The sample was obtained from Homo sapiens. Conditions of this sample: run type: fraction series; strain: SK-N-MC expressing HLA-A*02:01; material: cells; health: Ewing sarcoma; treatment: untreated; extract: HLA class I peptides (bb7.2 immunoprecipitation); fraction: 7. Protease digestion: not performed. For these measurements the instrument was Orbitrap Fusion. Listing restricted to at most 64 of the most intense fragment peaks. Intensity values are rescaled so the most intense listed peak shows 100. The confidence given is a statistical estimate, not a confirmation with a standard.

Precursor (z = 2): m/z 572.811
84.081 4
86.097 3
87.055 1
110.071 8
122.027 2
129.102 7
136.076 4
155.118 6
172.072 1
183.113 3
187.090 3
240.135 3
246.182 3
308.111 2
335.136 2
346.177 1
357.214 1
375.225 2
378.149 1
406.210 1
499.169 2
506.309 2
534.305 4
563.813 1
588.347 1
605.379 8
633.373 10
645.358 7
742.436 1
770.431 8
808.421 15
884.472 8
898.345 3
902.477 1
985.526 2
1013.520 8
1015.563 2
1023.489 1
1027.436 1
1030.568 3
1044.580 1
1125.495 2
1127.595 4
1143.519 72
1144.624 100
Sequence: RLTYVHNEL (0.95)
Explained intensity: 20%; Bonds covered: 5 of 8; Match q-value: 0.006; Neutral mass: 1143.607 Da; Residues whose order the peaks leave open: R1-Y4
Matched peaks: 633.37 b5 | 770.43 b6 | 605.38 a5 | 110.07 imm. H | 884.47 b7 | 1013.52 b8 | 136.08 imm. Y | 534.31 b4 | 86.10 imm. L/I | 506.31 a4 | 985.53 a8 | 742.44 a6 | 87.06 imm. N